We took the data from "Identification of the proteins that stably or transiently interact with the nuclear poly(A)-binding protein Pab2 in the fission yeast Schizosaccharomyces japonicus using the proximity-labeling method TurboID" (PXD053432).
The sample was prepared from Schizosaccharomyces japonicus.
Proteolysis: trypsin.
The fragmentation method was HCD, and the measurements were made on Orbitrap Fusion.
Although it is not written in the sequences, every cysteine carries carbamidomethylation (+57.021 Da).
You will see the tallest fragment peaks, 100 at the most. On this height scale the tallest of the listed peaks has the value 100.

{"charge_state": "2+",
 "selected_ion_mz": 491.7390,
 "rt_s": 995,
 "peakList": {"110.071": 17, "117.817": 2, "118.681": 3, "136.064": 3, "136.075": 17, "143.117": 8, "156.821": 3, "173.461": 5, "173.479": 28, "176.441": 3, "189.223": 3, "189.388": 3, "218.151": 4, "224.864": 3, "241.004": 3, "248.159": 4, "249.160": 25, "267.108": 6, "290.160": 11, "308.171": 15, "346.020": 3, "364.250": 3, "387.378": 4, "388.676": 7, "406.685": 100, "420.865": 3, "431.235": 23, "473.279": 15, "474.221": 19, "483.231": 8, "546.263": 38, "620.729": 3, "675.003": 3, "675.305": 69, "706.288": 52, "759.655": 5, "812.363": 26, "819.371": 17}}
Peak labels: 431.235 is y_4, 546.263 is y_5, 675.305 is y_6, 812.363 is y_7, 406.685 is y_7^2, 308.171 is b_3, 290.160 is b_3-18, 143.117 is a_2, 267.108 is int HE, 110.071 is imm. H
Peptide matches:
#1 GIHEDAANR (confidence 0.99)
Mods: none
Molecular formula: C39H63N15O15
Calculated mass: 981.4628 Da
Precursor error: +0.7 ppm
Share of listed intensity explained: 56%
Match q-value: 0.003
From protein: Hsp90-like protein (hsp90, B6JYK3)
Location: 424-432
Observed mass: 981.463 Da
Termini: one end was not made by the enzyme
Order not shown by the fragments: G1-I2, A6-R9